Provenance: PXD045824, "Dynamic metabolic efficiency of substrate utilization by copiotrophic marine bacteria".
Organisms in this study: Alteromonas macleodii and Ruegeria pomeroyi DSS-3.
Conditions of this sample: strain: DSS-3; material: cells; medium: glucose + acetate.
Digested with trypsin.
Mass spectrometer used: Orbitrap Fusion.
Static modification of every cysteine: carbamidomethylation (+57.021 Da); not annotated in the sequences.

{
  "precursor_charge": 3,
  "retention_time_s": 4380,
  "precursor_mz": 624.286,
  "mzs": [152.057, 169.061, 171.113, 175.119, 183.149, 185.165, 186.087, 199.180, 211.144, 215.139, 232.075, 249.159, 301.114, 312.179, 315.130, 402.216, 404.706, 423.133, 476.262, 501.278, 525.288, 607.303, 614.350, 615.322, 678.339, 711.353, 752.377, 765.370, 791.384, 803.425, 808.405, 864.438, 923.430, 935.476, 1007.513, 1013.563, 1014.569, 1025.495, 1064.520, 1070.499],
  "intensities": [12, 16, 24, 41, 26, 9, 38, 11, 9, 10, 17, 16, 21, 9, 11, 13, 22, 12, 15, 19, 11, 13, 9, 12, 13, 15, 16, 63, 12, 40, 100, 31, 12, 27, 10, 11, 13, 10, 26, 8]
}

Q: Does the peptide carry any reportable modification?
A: No modifications to list.

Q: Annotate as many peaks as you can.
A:
175.119 → y1
312.179 → y2
525.288 → y4
711.353 → y6
808.405 → y7
404.706 → y7(2+)
923.430 → y8
1070.499 → y9
171.113 → b2
791.384 → y7-17
301.114 → internal DGQ
423.133 → internal CFD

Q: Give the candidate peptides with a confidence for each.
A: GLDGQVACFDPGENVHR
Est. probability: 0.99

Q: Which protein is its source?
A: N5-carboxyaminoimidazole ribonucleotide synthase (purK, Q5LV10, Ruegeria pomeroyi), residues 198 to 214.

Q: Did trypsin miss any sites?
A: No missed cleavages.

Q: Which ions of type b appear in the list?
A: b2.

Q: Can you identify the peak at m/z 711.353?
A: The peak at m/z 711.353 is assigned to y6, which represents the last 6 residues (GENVHR), charge 1+.